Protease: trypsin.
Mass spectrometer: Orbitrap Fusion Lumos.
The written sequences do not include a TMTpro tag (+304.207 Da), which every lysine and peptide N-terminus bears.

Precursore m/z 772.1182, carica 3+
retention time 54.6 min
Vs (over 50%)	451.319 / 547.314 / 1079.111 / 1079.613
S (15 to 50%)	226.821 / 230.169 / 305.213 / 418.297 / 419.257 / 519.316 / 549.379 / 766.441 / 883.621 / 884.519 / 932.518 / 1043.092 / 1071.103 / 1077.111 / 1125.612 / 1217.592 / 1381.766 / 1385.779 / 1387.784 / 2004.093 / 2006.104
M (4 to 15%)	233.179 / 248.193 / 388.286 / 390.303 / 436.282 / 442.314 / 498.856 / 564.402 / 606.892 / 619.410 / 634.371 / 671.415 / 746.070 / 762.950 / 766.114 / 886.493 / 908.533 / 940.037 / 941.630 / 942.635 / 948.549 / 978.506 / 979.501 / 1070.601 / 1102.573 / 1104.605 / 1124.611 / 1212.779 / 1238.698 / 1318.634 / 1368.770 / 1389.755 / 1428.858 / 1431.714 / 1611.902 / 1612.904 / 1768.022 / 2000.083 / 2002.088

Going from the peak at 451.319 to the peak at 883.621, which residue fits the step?
The distance between the peaks is 432.302, which fits the residue mass of lysine (K) with a TMTpro tag, 432.302.

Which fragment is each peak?
547.31: b2+; 451.32: y1+; 884.52: y10++; 549.38: y4++; 419.26: b1+; 305.21: intact tag; 766.44: p-NH3+++; 1217.59: b8+; 932.52: b11++; 883.62: y2+; 519.32: a2+; 886.49: b5+; 766.11: p-H2O+++; 1768.02: y10+; 442.31: y2++; 606.89: y5++; 940.04: y11-NH3++; 1431.71: b10+; 1428.86: y7+; 498.86: y3++; 1212.78: y5+; 1318.63: b9+; 1102.57: b7+; 671.42: y6++; 948.55: y11++

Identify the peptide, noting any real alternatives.
#1 NQPELSEDTIKK, confident, 99%
Probable second peptide in the scan: ITDTNEIK/2 at m/z 771.45, with 564.40: y2+; 634.37: b3+; 908.53: y5+; 978.51: b6+; 1124.61: y7+